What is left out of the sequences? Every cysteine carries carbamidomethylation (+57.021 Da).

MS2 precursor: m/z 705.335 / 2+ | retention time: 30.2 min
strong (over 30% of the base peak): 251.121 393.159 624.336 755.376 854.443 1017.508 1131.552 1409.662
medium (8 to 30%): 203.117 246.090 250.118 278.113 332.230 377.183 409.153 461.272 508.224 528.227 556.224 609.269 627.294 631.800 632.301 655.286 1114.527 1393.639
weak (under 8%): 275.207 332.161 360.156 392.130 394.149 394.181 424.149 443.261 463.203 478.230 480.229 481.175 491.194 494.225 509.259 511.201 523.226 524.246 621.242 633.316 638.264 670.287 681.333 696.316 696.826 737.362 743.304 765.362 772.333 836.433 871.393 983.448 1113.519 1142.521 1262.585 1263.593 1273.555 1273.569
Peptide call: FMNYVMYEGKK
Est. probability: 0.99
Modifications: none | Elemental formula: C65H96N14O17S2 | Calculated mass: 1408.6519 Da | Matched intensity: 84% | Bonds covered: 9 of 10 | Species: Caulobacter vibrioides | Observed mass: 1408.655 Da | Residues the ladder does not order: none
Assignments: y2 at 275.207, y3 at 332.230, y4 at 461.272, y5 at 624.336, y6 at 755.376, y7 at 854.443, y8 at 1017.508, y8++ at 509.259, y9 at 1131.552, y10 at 1262.585, y10++ at 631.800, b3 at 393.159, b4 at 556.224, b5 at 655.286, y4-H2O at 443.261, y6-H2O at 737.362, y7-H2O at 836.433, y9-NH3 at 1114.527, b5-NH3 at 638.264, a2 at 251.121, a4 at 528.227, a5 at 627.294, precursor-NH3++ at 696.826, precursor at 1409.662, internal MN at 246.090, internal NY-CO at 250.118, internal NY at 278.113, internal NYV at 377.183, internal YVM at 394.181, internal MNY at 409.153, internal YEGK at 478.230, internal MYEG at 481.175, internal MNYV at 508.224, internal VMYE at 523.226, y10++ iso1 at 632.301, y10 iso1 at 1263.593

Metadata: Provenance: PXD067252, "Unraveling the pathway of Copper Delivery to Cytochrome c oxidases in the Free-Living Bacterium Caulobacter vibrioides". The sample material stems from Caulobacter vibrioides NA1000. The sample: strain: NA1000; material: whole cells. The digest was prepared with trypsin. Run on timsTOF Pro.